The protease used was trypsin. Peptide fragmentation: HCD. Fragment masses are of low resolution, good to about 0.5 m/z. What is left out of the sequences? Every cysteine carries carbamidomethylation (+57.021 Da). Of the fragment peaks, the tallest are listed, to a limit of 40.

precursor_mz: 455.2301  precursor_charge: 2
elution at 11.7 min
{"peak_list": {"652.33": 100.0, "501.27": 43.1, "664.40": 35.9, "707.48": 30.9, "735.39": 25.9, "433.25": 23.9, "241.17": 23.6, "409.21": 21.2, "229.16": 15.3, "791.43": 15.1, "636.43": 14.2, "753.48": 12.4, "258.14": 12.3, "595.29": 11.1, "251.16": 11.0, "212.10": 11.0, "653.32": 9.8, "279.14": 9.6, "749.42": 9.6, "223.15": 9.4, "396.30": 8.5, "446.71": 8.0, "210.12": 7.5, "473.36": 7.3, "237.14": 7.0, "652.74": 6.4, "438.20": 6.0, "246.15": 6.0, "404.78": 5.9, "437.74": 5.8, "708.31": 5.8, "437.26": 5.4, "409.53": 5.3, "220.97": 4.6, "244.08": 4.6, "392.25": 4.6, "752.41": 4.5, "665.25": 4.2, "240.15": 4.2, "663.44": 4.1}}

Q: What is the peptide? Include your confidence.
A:
  TRGGEYAR 0.99

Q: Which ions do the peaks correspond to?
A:
m/z 652.33: y6+
m/z 501.27: b5+
m/z 664.40: b6+
m/z 735.39: b7+
m/z 241.17: b2-NH3+
m/z 409.21: y3+
m/z 229.16: y2-NH3+
m/z 791.43: y7-NH3+
m/z 258.14: b2+
m/z 595.29: y5+
m/z 251.16: b5++
m/z 473.36: a5+
m/z 246.15: y2+
m/z 404.78: y7++
m/z 392.25: y3-NH3+
m/z 665.25: b6+ M+1
m/z 240.15: b2-H2O+

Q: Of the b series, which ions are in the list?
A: b2, b5, b6 and b7.

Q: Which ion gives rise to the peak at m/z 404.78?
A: That peak, m/z 404.78, is y7++: the last 7 residues (RGGEYAR), charge 2+.

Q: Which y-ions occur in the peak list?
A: y2, y3, y5, y6 and y7.